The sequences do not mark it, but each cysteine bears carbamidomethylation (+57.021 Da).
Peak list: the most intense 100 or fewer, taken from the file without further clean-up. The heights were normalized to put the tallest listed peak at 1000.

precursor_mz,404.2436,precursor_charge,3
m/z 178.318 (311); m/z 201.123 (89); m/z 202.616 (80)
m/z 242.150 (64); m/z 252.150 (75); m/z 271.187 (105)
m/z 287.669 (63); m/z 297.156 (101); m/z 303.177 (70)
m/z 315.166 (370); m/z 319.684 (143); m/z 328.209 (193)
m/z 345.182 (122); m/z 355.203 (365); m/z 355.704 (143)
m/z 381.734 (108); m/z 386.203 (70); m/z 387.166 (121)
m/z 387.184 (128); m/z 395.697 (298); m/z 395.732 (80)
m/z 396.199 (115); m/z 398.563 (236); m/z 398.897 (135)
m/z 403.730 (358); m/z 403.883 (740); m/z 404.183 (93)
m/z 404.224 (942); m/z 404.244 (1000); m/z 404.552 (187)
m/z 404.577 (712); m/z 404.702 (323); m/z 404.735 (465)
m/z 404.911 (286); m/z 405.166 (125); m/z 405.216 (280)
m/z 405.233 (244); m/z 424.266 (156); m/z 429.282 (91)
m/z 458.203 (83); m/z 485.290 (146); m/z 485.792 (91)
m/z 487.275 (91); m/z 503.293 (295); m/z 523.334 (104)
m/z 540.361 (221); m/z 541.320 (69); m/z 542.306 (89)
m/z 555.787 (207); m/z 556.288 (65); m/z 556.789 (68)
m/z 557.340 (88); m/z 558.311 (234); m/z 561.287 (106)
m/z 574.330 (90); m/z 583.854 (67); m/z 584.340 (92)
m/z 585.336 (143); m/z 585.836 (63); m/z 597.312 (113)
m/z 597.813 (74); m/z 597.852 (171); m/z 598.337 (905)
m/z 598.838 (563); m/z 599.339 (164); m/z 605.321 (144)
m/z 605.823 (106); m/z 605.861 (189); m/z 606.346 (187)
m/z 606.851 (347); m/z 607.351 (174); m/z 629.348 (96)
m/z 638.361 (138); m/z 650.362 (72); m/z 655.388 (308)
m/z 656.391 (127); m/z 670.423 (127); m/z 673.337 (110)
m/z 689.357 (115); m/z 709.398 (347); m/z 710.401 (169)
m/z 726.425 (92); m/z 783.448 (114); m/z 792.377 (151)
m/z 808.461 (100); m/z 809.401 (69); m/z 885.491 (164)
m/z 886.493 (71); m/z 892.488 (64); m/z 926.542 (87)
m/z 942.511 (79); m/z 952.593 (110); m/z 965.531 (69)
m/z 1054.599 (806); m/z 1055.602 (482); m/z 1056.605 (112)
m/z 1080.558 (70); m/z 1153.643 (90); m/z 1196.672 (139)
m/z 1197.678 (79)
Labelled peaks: 485.29 [y9^2], 542.31 [z5], 655.39 [z6], 783.45 [z7], 242.15 [b2], 429.28 [c4], 557.34 [c5], 670.42 [c6], 952.59 [c9], 541.32 [c10^2], 315.17 [y3-H2O], 398.56 [parent-NH3^3], 404.24 [parent^3], 605.86 [parent^2], 398.90 [parent-NH3^3+i], 404.58 [parent^3+i], 404.91 [parent^3+2i], 485.79 [y9^2+i], 656.39 [z6+i]
Proposed peptides:
#1 IQLGQLKPGEK (firm)
Modified residues: none | Backbone bonds with an ion: 6 of 10 | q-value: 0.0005 | Precursor neutral mass: 1209.709 Da | Order taken from the database: I1-Q2, L3-G4, K7-G9
Probably co-isolated: RPGLVDAVTQR (3+), giving 303.18 [y2], 404.22 [y3], 424.27 [b4], 503.29 [y4], 523.33 [b5], 574.33 [y5], 638.36 [b6], 689.36 [y6], 709.40 [b7], 808.46 [b8]

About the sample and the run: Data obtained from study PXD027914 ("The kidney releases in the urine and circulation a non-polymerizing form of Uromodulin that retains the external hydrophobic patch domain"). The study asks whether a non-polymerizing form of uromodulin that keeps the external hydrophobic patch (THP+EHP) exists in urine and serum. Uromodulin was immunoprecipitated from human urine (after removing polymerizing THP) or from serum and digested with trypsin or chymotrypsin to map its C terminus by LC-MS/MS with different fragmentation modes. The sample: organism: Homo sapiens; method: Orbitrap Fusion Lumos, trypsin digest, EThcD. Digestion: trypsin. Fragmentation mode: EThcD.